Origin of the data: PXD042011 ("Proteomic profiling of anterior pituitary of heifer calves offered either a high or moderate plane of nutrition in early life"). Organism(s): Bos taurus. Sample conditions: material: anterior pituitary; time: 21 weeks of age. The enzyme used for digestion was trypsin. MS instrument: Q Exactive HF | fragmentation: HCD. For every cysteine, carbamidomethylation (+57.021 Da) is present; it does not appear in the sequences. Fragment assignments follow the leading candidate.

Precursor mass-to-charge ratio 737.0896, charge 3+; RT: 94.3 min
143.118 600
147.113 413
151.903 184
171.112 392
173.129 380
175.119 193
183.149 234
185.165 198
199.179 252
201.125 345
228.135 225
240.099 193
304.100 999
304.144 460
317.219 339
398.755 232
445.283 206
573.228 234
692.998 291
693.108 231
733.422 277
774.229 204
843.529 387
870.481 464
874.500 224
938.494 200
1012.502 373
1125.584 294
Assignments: {"147.113": "y(1) +K", "317.219": "y(3) +VA", "843.529": "y(9)", "171.112": "b(2) +AV", "228.135": "b(3) +G", "1012.502": "b(11)", "1125.584": "b(12) +L", "201.125": "y(2)-NH3", "143.118": "a(2)"}
Peptide: AVGIQGNLSGDLLQSGGLLVVAK 90%
Mods: none
Precursor mass error: -0.4 ppm
Share of listed intensity explained: 37%
Organism: Bos taurus
Precursor neutral mass: 2208.247 Da
Stretches of unproven order: A1-V2, I4-D11, L13-Q14, S15-V20, V21-A22